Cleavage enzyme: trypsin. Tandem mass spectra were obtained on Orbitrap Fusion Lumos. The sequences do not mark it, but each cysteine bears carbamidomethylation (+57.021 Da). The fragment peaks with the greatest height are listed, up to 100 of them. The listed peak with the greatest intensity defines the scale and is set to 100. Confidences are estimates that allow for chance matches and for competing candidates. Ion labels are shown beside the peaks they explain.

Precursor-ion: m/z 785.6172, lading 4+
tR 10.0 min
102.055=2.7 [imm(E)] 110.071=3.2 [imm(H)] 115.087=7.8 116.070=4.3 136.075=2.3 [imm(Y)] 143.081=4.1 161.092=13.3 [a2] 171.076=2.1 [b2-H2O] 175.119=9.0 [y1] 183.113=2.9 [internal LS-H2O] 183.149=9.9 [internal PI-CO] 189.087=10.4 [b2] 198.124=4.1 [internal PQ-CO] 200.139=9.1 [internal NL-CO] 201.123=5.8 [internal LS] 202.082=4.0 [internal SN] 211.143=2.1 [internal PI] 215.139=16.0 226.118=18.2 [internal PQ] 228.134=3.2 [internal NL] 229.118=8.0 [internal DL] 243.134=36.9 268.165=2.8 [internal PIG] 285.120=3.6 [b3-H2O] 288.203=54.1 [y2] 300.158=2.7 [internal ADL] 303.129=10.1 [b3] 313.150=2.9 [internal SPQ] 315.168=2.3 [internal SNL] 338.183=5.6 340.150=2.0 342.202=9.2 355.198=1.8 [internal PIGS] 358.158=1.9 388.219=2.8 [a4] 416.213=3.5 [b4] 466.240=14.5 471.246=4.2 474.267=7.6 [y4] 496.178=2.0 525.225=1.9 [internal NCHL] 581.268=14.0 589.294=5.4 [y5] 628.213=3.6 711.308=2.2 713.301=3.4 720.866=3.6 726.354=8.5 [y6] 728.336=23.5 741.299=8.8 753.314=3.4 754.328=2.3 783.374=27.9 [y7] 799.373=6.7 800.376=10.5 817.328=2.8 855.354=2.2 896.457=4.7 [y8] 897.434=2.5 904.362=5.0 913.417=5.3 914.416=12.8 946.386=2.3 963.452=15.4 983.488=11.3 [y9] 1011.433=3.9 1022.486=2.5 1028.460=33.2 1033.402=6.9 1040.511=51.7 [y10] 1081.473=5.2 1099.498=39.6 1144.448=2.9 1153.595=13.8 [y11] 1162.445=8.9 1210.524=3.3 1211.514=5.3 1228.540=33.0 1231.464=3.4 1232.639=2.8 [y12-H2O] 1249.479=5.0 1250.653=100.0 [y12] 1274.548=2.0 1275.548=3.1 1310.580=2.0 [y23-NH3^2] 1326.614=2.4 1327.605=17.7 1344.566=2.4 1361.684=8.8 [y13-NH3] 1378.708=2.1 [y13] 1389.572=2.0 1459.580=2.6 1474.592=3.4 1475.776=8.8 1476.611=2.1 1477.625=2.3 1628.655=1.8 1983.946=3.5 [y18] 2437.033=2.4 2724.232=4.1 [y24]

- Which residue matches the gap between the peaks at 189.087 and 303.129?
  The spacing comes out at 114.042. That corresponds to asparagine (N), residue mass 114.043.

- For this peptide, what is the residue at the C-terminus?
  R (arginine).

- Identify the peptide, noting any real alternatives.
  TSNLSENCHLYEESPQPIGSLGHDADLR - 99%

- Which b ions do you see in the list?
  b2, b3 and b4.

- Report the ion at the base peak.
  m/z 1250.653 = y12; the last 12 residues (PIGSLGHDADLR), charge 1+.

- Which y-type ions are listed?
  y1, y2, y4, y5, y6, y7, y8, y9, y10, y11, y12, y13, y18 and y24.